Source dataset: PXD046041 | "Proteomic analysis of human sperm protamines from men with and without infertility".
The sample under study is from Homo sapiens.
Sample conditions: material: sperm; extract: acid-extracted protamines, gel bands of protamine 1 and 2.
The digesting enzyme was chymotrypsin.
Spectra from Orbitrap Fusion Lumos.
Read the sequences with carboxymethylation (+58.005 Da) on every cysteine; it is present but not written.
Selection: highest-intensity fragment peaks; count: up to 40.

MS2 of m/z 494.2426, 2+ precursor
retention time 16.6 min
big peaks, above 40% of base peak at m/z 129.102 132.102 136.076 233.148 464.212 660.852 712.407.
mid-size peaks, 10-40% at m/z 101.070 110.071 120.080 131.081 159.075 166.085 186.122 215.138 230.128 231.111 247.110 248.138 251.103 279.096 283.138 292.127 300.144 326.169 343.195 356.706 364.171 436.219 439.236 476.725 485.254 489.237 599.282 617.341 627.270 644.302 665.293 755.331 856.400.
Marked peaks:
233.148  y2
132.102  y1
136.076  imm. Y
464.212  b4
186.122  b2
627.270  b5
343.195  y3-H2O
215.138  y2-H2O
755.331  b6
101.070  imm. Q
283.138  b3-H2O
599.282  a5
436.219  a4
Possible sequences:
#1 GKDYYQTL: 99%
Elemental formula: C45H66N10O15; Monoisotopic mass: 986.4709 Da; Error: -0.3 ppm; Intensity explained: 40%; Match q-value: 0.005; Protein match: DnaJ homolog subfamily B member 1 (DNAJB1, P25685); Observed mass: 986.471 Da